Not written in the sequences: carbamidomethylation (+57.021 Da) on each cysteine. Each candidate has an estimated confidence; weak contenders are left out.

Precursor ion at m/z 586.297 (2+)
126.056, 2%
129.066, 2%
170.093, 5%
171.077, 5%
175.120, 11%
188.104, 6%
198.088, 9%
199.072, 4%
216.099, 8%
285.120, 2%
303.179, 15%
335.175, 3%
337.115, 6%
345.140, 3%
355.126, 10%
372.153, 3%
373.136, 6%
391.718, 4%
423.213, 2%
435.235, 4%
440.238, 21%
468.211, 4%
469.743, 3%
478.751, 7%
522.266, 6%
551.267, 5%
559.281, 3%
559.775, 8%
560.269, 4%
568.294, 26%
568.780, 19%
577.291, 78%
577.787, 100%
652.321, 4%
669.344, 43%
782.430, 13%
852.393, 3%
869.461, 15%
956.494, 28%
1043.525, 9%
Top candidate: QSSSLTQHQR
Est. probability: 99%
PTMs: none
Molecular formula: C46H78N18O18
Explained intensity: 86%
Neutral mass: 1170.579 Da
Order taken from the database: none
Assignments: prec-NH3++ at 577.787, prec-H2O++ at 577.291, y5 at 669.344, y8 at 956.494, y4 at 568.294, y3 at 440.238, y7 at 869.461, y2 at 303.179, y6 at 782.430, y1 at 175.120, y9 at 1043.525, b2-H2O at 198.088, b2 at 216.099, y8++ at 478.751, y9++ at 522.266, b4-NH3 at 373.136, a2 at 188.104, y4-NH3 at 551.267, y5-NH3 at 652.321, b2-NH3 at 199.072, y6++ at 391.718, y7++ at 435.235, y5++ at 335.175, b4-H2O at 372.153, y8-H2O++ at 469.743, b8-NH3 at 852.393, y3-NH3 at 423.213, b3-H2O at 285.120

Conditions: Taxonomy: Homo sapiens. Dissociation method: HCD.